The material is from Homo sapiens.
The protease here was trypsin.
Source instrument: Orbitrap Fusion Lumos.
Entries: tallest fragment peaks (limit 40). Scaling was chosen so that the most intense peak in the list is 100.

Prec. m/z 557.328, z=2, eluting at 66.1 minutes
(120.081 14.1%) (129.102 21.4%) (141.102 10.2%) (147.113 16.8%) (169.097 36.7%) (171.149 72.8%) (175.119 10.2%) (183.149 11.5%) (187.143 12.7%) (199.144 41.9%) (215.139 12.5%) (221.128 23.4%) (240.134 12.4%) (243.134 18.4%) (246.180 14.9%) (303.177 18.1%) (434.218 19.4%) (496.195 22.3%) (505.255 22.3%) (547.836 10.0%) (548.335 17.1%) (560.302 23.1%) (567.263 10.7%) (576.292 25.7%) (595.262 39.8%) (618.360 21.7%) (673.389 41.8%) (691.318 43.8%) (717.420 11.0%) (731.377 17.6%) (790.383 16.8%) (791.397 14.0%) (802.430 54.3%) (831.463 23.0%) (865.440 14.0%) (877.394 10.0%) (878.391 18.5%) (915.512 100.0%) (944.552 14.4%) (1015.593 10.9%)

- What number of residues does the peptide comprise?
  Number of residues: 10.

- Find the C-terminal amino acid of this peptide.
  Lysine, K.

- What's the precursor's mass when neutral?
  It comes to 1112.641 Da, via (m/z − 1.00728) × 2.

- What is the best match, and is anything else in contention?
  VVIELAQDVK (99%)

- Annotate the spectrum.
  147.113 y1, 246.180 y2, 560.302 y5, 673.389 y6, 802.430 y7, 915.512 y8, 199.144 b2, 129.102 y1-H2O, 171.149 a2

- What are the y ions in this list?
  y1, y2, y5, y6, y7 and y8.

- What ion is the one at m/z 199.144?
  For m/z 199.144, the assignment is b2: the first 2 residues (VV), charge 1+.